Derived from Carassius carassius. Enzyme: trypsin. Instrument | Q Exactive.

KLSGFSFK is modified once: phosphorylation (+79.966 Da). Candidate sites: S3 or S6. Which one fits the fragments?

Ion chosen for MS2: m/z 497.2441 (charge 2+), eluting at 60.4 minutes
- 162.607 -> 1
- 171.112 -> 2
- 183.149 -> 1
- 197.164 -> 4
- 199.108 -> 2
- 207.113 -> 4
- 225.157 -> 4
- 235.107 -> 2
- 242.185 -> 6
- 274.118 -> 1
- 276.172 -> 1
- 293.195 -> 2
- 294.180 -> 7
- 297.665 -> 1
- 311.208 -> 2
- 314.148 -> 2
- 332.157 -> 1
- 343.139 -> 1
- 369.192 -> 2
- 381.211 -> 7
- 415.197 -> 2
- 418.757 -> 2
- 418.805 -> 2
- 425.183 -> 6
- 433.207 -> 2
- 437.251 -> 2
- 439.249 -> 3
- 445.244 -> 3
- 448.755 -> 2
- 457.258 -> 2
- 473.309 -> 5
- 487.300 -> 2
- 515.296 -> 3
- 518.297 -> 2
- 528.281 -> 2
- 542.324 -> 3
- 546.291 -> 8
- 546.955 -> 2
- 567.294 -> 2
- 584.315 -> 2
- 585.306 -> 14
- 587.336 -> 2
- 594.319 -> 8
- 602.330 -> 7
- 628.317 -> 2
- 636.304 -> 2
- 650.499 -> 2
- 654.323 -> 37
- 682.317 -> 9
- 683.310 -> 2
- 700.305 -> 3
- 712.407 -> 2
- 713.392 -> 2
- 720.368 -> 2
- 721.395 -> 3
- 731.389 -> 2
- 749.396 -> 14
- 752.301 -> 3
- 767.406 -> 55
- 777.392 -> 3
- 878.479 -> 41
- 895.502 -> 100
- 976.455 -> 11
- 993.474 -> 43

Checked against y3 at 381.211, y4 at 528.281 and y5 at 585.306: S3 fits, no fit for S6. site: S3 | peptide: KLS(+79.97)GFSFK.

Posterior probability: 99%
What each peak is:
225.157: b2-NH3
242.185: b2
276.172: y2-H2O
294.180: y2
311.208: b3-H3PO4
381.211: y3
515.296: b5-H3PO4
528.281: y4
567.294: y5-H2O
585.306: y5
602.330: b6-H3PO4
654.323: y6-H3PO4
700.305: b6
749.396: b7-H3PO4
752.301: y6
767.406: y7-H3PO4
993.474: precursor